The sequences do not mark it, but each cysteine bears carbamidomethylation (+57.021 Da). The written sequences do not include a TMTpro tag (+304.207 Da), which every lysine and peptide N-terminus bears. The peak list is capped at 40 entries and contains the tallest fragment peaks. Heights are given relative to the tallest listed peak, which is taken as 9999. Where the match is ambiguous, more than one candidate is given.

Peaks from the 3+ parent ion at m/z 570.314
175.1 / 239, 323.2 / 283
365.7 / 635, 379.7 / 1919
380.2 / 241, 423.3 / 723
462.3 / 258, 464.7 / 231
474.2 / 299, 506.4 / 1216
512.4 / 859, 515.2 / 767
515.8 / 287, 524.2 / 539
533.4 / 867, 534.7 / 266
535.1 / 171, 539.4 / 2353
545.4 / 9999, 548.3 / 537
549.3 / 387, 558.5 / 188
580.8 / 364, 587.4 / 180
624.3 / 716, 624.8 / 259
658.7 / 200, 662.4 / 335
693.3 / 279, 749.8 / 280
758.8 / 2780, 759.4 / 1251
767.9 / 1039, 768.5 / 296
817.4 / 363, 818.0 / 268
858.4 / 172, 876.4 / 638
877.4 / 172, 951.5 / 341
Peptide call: DQPISTTLSSSLVG
Match confidence: fairly confident, 90%
Modified residues: only the fixed ones; Elemental formula: C67[13C]7H126N16[15N]2O27; Monoisotopic mass: 1707.9215 Da; Intensity explained: 58%; Cleavages seen: 7 of 13; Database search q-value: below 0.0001; Protein match: Uncharacterized protein (KY5_6404c, A0A291QIL1); Location: 129-142; Precursor neutral mass: 1707.920 Da
Matched peaks: 175.1 y2; 462.3 y5; 662.4 y7; 951.5 y10; 548.3 b2; 379.7 b4^2; 580.8 b8^2; 624.3 b9^2; 767.9 b12^2; 545.4 b13^3; 515.2 b7-H2O^2; 758.8 b12-H2O^2

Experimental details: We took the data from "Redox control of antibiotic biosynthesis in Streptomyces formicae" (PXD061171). organism=Streptomyces formicae. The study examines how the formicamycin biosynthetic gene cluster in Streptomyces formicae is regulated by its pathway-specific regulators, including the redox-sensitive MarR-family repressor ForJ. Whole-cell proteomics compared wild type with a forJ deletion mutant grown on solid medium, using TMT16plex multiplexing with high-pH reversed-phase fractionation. Sample conditions: material: whole-cell biomass; medium: SFM agar; time: 5 days growth. Proteins were subjected to digestion with trypsin. Acquired on Orbitrap Eclipse with CID. Fragments were measured at unit resolution, so match them within 0.5 m/z.